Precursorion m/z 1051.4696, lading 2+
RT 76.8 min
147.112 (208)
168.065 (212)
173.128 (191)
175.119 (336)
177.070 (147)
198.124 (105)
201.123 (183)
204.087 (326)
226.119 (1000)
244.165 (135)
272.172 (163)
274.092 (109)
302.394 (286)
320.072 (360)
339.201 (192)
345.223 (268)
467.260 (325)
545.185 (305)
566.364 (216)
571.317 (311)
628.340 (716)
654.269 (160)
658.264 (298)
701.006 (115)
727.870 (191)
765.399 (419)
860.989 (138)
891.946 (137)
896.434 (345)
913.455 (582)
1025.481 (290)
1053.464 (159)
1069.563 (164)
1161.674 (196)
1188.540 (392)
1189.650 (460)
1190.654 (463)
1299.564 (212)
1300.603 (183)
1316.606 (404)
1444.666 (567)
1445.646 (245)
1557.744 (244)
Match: (+27.99)-MC(+57.02)PQLQQYEMHGPEGLR (0.85)
Molecular formula: C88H136N26O28S3 | Calculated monoisotopic mass: 2100.9180 Da | Precursor mass error: +3.2 ppm | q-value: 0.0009 | Taxon: Homo sapiens | Observed mass: 2100.925 Da | Order taken from the database: M1-C2, P3-Q4, P13-E14, G15-L16
Fragment annotation: y1 (175.119) | y3 (345.223) | y5 (571.317) | y6 (628.340) | y7 (765.399) | y8 (896.434) | y9 (1025.481) | y10 (1188.540) | y11 (1316.606) | y12 (1444.666) | y13 (1557.744) | y15++ (891.946) | b2 (320.072) | b4 (545.185) | b5 (658.264) | y11-NH3 (1299.564) | PQ-CO internal (198.124) | PQ internal (226.119) | PQL internal (339.201) | PQLQ internal (467.260)

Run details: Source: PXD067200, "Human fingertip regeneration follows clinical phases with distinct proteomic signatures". Taxonomy: Homo sapiens. The sample: material: wound fluid; clinical group: fingertip amputation wound; treatment: silicone finger cap. Digestion was done with trypsin. The peptides were measured on Q Exactive HF.